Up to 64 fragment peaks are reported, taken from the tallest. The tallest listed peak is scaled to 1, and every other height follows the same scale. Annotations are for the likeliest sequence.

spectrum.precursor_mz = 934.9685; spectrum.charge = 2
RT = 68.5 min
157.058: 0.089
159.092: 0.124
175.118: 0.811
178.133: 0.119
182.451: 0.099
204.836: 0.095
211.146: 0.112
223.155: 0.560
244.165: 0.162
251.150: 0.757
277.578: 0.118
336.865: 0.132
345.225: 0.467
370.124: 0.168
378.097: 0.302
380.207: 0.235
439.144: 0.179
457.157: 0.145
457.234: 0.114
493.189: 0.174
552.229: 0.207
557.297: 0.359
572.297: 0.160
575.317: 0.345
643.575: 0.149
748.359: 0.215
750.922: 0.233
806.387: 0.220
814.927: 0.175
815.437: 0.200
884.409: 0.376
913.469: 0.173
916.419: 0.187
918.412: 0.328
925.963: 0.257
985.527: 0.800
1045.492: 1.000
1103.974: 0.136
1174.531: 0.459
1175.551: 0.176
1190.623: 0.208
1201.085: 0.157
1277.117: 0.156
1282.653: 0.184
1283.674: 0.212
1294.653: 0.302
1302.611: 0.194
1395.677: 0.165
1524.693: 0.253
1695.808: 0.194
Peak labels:
* 175.12 = y1
* 345.23 = y3
* 575.32 = y5
* 985.53 = y9
* 814.93 = y15++
* 370.12 = b3
* 457.16 = b4
* 884.41 = b8
* 1294.65 = b12
* 1395.68 = b13
* 1524.69 = b14
* 457.23 = y4-NH3
* 557.30 = y5-H2O
* 1282.65 = y12-NH3
* 439.14 = b4-H2O
* 552.23 = b5-H2O
* 925.96 = precursor-H2O++
Proposed sequence: [-17.0265]-QEESLSARPALETEGLR
Confidence: 0.99
Mods: cyclisation to pyroglutamate on the N-terminus
Calculated mass: 1867.9276 Da
Precursor mass error: -2.7 ppm
Share of listed intensity explained: 40%
Source protein: Selenoprotein S (SELENOS, Q9BQE4)
Position in protein: 4-20
Precursor neutral mass: 1867.922 Da
Stretches of unproven order: Q1-E2, L5-R8, P9-E12, G15-L16

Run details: The origin of the sample is Homo sapiens. The peptides result from digestion with trypsin. Tandem mass spectra were obtained on Orbitrap Fusion Lumos.